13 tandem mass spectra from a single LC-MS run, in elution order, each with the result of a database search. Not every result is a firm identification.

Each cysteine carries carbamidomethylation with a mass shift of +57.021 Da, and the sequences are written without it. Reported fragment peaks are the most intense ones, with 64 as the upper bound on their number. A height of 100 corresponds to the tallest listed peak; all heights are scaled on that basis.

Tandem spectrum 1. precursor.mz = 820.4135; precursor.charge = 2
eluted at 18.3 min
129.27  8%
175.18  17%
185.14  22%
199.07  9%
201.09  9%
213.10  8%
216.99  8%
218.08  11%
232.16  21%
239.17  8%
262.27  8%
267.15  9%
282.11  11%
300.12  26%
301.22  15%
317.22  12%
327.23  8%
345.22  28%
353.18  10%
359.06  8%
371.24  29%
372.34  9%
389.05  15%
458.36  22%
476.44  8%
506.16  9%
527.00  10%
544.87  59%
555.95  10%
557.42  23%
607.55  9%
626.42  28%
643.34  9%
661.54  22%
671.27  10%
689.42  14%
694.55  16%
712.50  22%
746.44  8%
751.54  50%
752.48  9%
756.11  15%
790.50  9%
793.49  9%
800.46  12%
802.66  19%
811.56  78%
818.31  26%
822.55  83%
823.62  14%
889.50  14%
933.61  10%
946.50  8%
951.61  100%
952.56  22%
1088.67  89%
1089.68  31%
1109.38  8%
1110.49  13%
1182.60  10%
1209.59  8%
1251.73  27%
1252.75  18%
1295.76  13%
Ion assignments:
y1 +R: 175.18
y2 +G: 232.16
y3 +I: 345.22
y4 +I: 458.36
y5 +V: 557.42
y6 +H: 694.55
y7 +G: 751.54
y8 +A: 822.55
y9 +E: 951.61
y9^2+: 476.44
y10 +H: 1088.67
y10^2+: 544.87
y11 +Y: 1251.73
y11^2+: 626.42
y13^2+ +TA: 712.50
y14^2+ +S: 756.11
b2 +ES: 216.99
b6: 689.42
b7 +E: 818.31
b8 +A: 889.50
b9 +G: 946.50
b11 +HV: 1182.60
b12 +I: 1295.76
y3-18: 327.23
y9-18: 933.61
b2-18: 199.07
b3-18: 300.12
b4-18: 371.24
b6-18: 671.27
b7-18: 800.46
precursor-18^2+: 811.56
b4-18 13C: 372.34
y7 13C: 752.48
y8 13C: 823.62
y9 13C: 952.56
y10 13C: 1089.68
y11 13C: 1252.75
Plausible peptides:
#1 ESTAYHEAGHVIIGR [0.99]
Protein match: ATP-dependent zinc metalloprotease FtsH (ftsH, P57462)
Precursor neutral mass: 1638.812 Da

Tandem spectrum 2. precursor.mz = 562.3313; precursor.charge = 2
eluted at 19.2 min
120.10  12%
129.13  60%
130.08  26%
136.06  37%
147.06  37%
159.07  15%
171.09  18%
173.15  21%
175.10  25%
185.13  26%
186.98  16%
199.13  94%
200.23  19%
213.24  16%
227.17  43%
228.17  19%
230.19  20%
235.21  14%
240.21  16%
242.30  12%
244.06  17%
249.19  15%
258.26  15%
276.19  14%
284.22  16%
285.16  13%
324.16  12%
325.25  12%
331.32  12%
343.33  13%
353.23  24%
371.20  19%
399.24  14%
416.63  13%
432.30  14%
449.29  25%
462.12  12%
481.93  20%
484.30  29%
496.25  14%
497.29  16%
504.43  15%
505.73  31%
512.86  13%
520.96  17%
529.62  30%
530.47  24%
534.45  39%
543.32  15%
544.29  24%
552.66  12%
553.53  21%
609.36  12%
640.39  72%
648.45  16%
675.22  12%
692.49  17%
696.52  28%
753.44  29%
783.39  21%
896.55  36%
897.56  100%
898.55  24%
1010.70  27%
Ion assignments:
y1 +R: 175.10
y2 +T: 276.19
y6: 640.39
y7 +I: 753.44
y9 +GS: 897.56
y9^2+: 449.29
y10 +L: 1010.70
y10^2+: 505.73
b2 +IL: 227.17
b3 +G: 284.22
b4 +S: 371.20
b4-18: 353.23
a2: 199.13
a4: 343.33
y4 or b5: 484.30
precursor-18^2+: 553.53
y9 13C: 898.55
Plausible peptides:
#1 ILGSIGVAHTR [0.99]
Protein match: Glutamine--fructose-6-phosphate aminotransferase [isomerizing] (glmS, P57138)
Precursor neutral mass: 1122.648 Da

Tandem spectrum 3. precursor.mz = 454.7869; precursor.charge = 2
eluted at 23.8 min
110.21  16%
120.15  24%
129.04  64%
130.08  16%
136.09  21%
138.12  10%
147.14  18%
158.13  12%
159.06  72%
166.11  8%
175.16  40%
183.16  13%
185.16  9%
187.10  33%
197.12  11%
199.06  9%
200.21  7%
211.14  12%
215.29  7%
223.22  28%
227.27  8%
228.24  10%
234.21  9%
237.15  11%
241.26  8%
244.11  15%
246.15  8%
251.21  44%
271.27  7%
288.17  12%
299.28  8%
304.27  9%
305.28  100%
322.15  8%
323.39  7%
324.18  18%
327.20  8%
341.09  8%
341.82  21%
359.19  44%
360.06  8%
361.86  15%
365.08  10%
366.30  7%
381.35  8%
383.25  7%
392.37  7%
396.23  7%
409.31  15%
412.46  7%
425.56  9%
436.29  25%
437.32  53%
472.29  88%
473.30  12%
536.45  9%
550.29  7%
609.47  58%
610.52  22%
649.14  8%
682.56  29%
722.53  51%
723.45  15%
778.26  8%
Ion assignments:
y1 +R: 175.16
y2 +L: 288.17
y3 +A: 359.19
y4 +I: 472.29
y5 +H: 609.47
y5^2+: 305.28
y6 +L: 722.53
y6^2+: 361.86
b2 +SV: 187.10
b4 +LH: 437.32
b5 +I: 550.29
y1-17: 158.13
y2-17: 271.27
a2: 159.06
a4: 409.31
imm. H: 110.21
y3 13C: 360.06
y4 13C: 473.30
y5 13C: 610.52
y6 13C: 723.45
Plausible peptides:
#1 SVLHIALR [0.99]
Protein match: Glucose-6-phosphate isomerase (pgi, P57636)
Precursor neutral mass: 907.559 Da

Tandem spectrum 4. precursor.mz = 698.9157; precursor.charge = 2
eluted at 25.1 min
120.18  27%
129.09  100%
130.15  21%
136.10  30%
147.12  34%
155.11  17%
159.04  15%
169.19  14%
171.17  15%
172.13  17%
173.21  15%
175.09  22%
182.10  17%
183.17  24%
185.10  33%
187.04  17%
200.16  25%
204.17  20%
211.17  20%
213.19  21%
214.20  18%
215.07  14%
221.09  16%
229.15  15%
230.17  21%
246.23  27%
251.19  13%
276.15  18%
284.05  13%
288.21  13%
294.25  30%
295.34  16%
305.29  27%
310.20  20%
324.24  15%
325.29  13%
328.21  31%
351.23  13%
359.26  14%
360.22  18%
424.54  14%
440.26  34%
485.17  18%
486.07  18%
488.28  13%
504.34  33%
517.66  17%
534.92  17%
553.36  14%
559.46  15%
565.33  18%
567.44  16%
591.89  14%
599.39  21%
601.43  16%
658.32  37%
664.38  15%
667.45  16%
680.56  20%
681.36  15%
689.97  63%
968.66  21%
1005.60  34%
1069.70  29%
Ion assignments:
y1 +K: 147.12
y2 +M[Oxidation]: 294.25
y4 +PI: 504.34
y9: 1069.70
y10^2+ +K: 599.39
b2 +QA: 200.16
b3 +K: 328.21
y1-18: 129.09
y2-18: 276.15
b2-18: 182.10
b2-17: 183.17
b3-18: 310.20
a2: 172.13
precursor-18^2+: 689.97
Plausible peptides:
#1 QAKPILLEPIM[Oxidation]K [0.90]
Protein match: Elongation factor G (fusA, P57593)
Precursor neutral mass: 1395.817 Da

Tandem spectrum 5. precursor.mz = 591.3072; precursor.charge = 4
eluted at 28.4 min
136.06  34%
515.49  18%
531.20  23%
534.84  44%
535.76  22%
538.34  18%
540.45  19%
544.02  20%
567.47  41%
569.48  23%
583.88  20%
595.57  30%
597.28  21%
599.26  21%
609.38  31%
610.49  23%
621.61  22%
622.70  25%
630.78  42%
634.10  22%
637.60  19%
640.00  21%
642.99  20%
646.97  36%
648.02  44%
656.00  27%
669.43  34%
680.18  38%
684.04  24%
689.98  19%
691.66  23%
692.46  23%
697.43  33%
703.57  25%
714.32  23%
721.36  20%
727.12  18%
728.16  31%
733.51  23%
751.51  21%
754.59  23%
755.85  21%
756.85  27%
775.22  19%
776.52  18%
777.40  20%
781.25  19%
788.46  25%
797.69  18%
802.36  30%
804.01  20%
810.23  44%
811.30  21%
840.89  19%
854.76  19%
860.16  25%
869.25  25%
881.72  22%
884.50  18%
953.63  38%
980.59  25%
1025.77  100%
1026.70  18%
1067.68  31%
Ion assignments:
y5: 567.47
y9: 953.63
y12^2+ +QGQ: 634.10
y15^3+ +GGY: 515.49
b5: 609.38
imm. Y: 136.06
Plausible peptides:
#1 VMIHQPLGGYQGQASDIAIHAR [0.90]
Protein match: ATP-dependent Clp protease proteolytic subunit (clpP, P57547)
Precursor neutral mass: 2361.200 Da

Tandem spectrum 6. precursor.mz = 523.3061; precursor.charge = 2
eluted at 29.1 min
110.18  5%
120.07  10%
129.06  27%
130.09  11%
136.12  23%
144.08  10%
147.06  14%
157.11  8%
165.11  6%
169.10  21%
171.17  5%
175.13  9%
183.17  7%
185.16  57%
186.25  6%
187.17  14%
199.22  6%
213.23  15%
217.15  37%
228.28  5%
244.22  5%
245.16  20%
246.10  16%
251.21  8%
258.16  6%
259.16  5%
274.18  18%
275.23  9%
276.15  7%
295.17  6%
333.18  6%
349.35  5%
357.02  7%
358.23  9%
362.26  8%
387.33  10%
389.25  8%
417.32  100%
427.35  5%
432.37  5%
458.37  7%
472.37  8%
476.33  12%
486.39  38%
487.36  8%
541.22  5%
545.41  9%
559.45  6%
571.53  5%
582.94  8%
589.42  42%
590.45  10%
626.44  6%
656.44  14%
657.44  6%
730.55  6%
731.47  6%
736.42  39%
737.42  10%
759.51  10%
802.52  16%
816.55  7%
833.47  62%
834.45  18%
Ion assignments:
y1 +K: 147.06
y2 +Q: 275.23
y3 +S: 362.26
y4 +N: 476.33
y5 +L: 589.42
y5^2+: 295.17
y6 +F: 736.42
y7 +P: 833.47
y7^2+: 417.32
b2 +IV: 213.23
y1-18: 129.06
y2-17: 258.16
y7-17: 816.55
a2: 185.16
a6: 656.44
imm. F: 120.07
y5 13C: 590.45
y6 13C: 737.42
y7 13C: 834.45
Plausible peptides:
#1 IVPFLNSQK [0.99]
Protein match: Protein translocase subunit SecA (secA, P57297)
Precursor neutral mass: 1044.598 Da

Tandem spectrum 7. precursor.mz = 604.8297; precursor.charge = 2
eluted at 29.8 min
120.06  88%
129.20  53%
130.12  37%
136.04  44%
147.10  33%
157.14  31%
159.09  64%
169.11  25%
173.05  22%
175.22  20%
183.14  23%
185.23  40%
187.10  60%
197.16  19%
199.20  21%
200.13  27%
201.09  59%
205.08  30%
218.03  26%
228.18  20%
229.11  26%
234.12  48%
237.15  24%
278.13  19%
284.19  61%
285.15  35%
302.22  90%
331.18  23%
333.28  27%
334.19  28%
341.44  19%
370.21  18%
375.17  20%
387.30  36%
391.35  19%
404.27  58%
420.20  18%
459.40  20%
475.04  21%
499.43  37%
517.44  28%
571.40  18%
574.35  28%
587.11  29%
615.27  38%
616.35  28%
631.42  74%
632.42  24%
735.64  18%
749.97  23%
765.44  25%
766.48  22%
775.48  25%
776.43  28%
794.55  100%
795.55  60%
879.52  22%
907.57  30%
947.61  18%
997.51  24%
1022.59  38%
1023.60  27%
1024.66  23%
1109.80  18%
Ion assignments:
y1 +K: 147.10
y2 +S: 234.12
y4 +GI: 404.27
y5 +I: 517.44
y6 +G: 574.35
y7 +G: 631.42
y8 +Y: 794.55
y9 +I: 907.57
y10 +D: 1022.59
b2 +VS: 187.10
b3 +D: 302.22
y1-18: 129.20
y8-18: 776.43
b2-18: 169.11
b3-18: 284.19
a2: 159.09
a4 or y4-17: 387.30
imm. Y: 136.04
y7 13C: 632.42
y8 13C: 795.55
y10 13C: 1023.60
Plausible peptides:
#1 VSDIYGGIGISK [0.99]
Protein match: Phosphopentomutase (deoB, P57607)
Precursor neutral mass: 1207.645 Da

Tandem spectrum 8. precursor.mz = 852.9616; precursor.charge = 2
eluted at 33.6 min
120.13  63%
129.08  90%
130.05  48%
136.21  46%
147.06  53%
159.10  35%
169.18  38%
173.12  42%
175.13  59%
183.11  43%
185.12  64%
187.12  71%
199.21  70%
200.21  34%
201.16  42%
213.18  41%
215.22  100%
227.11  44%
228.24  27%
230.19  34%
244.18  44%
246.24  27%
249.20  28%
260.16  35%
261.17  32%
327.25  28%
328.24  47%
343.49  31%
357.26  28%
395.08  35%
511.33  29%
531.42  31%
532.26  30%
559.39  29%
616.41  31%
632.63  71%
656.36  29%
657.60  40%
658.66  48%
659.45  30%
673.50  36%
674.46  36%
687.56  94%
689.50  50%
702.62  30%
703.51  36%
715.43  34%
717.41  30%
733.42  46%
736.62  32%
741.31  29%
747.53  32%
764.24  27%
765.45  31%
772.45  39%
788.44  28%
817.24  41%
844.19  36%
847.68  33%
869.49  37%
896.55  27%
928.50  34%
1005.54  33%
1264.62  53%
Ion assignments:
y1 +K: 147.06
y2 +I: 260.16
y12: 1264.62
y13^2+ +I: 689.50
b2 +TL: 215.22
b3 +I: 328.24
y1-18: 129.08
b5-17: 511.33
a2: 187.12
y8 or b9: 896.55
precursor-18^2+: 844.19
imm. F: 120.13
Plausible peptides:
#1 TLIISGSHSFSDSIIK [0.90]
Protein match: NADH-quinone oxidoreductase subunit G (nuoG, P57257)
Precursor neutral mass: 1703.909 Da

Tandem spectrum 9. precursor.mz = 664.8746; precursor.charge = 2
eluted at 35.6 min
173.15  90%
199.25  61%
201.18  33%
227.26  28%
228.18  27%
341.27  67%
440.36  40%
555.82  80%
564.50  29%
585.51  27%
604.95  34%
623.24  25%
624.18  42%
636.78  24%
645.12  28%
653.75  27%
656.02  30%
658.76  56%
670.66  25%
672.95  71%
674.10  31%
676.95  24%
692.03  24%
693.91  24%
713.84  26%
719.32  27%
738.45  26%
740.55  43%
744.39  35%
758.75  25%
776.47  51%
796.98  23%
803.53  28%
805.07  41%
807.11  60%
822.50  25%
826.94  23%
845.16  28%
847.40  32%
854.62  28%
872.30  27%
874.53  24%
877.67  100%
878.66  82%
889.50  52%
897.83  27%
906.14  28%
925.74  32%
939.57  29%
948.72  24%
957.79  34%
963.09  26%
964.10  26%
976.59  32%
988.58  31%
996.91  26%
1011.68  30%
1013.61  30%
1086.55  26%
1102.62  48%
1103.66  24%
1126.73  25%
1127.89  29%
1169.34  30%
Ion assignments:
y6: 719.32
y7 +G: 776.47
y8 +L: 889.50
y9 +V: 988.58
y10 +N: 1102.62
b2 +II: 227.26
b3 +N: 341.27
b4 +V: 440.36
b8-18: 822.50
a2: 199.25
precursor-18^2+: 656.02
y10 13C: 1103.66
Plausible peptides:
#1 IINVLGETIDNK [0.90]
Protein match: ATP synthase subunit beta (atpD, P57124)
Precursor neutral mass: 1327.735 Da

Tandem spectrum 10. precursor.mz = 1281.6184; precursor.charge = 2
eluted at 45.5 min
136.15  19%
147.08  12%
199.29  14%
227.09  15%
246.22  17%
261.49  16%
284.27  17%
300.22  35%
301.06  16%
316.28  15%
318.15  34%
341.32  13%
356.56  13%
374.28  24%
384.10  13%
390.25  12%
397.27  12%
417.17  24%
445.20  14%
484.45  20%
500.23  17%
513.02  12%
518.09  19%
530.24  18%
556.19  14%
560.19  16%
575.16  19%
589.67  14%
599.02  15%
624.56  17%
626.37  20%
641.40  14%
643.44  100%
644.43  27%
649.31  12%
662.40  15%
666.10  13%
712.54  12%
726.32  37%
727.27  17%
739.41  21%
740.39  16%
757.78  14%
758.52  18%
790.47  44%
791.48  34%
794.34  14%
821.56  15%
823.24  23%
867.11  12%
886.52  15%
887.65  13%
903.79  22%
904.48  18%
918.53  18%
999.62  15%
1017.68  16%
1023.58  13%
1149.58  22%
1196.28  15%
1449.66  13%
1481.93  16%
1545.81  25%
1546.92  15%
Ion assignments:
y1 +K: 147.08
y3 +NI: 374.28
y6 +PGD: 643.44
y7 +M[Oxidation]: 790.47
y10 +EMV: 1149.58
y14: 1545.81
b3 +TTD: 318.15
b4 +V: 417.17
b6 +TG: 575.16
b7 +S: 662.40
b9 +IE: 904.48
b10 +L: 1017.68
y6-17: 626.37
b3-18: 300.22
b5-18: 500.23
b9-18: 886.52
b10-18: 999.62
y6 13C: 644.43
y14 13C: 1546.92
Plausible peptides:
#1 TTDVTGSIELPEGIEMVM[Oxidation]PGDNIK [0.80]
#2 TTDVTGSIELPEGIEM[Oxidation]VMPGDNIK [0.20]
Too few site-determining ions to place the modification firmly.
Protein match: Elongation factor Tu (tuf, O31297)
Precursor neutral mass: 2561.222 Da

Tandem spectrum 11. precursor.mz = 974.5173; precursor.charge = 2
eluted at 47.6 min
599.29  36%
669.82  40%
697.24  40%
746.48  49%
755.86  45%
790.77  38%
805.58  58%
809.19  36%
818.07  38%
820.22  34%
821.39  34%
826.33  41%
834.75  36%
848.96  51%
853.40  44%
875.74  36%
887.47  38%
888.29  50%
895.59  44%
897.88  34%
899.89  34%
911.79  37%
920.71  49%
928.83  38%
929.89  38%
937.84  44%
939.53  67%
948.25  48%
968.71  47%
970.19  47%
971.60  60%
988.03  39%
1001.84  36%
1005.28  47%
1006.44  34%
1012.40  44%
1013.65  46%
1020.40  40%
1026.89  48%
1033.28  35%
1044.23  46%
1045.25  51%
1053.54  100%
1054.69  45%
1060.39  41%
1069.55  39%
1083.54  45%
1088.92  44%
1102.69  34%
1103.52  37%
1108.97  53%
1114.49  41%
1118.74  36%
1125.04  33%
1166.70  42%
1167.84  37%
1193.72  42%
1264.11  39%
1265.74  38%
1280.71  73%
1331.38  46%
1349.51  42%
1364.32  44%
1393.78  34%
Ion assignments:
y4: 599.29
y7 +PNE: 939.53
y8 +N: 1053.54
y9 +I: 1166.70
y10 +N: 1280.71
y11 +I: 1393.78
b8: 895.59
y8 13C: 1054.69
y9 13C: 1167.84
Plausible peptides:
#1 LITNLININPNEFYNR [0.90]
Protein match: Outer membrane protein assembly factor BamA (bamA, P57331)
Precursor neutral mass: 1947.020 Da

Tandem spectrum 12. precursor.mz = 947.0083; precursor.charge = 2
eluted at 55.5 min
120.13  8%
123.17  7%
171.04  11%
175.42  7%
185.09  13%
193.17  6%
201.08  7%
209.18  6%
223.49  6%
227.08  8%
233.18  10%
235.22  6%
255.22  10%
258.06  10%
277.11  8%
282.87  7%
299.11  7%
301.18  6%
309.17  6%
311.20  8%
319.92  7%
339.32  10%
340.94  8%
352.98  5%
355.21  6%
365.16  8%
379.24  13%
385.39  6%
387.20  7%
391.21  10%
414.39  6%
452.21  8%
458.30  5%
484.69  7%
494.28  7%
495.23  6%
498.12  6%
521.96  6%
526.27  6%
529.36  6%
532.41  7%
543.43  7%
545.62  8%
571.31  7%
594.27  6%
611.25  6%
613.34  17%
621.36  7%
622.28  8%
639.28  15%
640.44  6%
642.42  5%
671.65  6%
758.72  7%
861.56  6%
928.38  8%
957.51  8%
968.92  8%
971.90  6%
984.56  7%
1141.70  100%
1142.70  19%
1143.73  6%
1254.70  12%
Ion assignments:
y3 +LPR: 385.39
y5 +PM: 613.34
y8^2+ +FNI: 494.28
y10 +PG: 1141.70
y10^2+: 571.31
y11 +L: 1254.70
b5: 639.28
y2-17: 255.22
b4-18: 458.30
b5-18: 621.36
b5-17: 622.28
a2: 233.18
a5: 611.25
imm. F: 120.13
b5 13C: 640.44
y10 13C: 1142.70
Plausible peptides:
#1 IFTNYLPGFNIPMLPR [0.90]
Protein match: Exoribonuclease 2 (rnb, P57354)
Precursor neutral mass: 1892.002 Da

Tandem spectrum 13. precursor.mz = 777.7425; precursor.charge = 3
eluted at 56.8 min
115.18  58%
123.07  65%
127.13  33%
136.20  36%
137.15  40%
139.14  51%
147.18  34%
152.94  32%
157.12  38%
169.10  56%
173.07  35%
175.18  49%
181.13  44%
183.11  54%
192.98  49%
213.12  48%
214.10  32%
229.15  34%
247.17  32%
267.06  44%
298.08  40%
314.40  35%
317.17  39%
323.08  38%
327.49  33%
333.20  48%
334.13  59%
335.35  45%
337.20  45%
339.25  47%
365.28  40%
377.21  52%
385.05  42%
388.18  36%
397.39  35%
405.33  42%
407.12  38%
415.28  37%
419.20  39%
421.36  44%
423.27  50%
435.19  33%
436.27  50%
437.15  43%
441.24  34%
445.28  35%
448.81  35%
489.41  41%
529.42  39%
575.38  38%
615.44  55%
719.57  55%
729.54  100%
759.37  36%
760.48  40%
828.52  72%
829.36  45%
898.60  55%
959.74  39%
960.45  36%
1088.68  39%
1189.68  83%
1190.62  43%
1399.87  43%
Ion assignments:
y1 +R: 175.18
y3 +AA: 317.17
y4 +A: 388.18
y6 +NI: 615.44
y7 +N: 729.54
y8 +V: 828.52
y10 +EM: 1088.68
y11 +T: 1189.68
y13 +PI: 1399.87
imm. Y: 136.20
y8 13C: 829.36
y11 13C: 1190.62
Plausible peptides:
#1 GYILASNVNPITEMVNNIAAAR [0.99]
Protein match: Flagellar basal-body rod protein FlgC (flgC, P57420)
Precursor neutral mass: 2330.206 Da

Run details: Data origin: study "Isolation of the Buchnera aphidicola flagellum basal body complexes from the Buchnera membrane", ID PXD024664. The sample was obtained from Buchnera aphidicola str. APS (Acyrthosiphon pisum). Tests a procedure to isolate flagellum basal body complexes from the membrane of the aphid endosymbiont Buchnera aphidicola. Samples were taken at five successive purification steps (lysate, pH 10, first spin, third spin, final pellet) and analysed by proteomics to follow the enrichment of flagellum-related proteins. Sample conditions: strain: APS (symbiont of Acyrthosiphon pisum); material: Buchnera cells isolated from pea aphids; host: Acyrthosiphon pisum line LSR1, 4th instar. Proteins were digested with trypsin. Note that the instrument was Orbitrap Fusion. Low-resolution MS/MS; allow 0.5 m/z on fragment masses.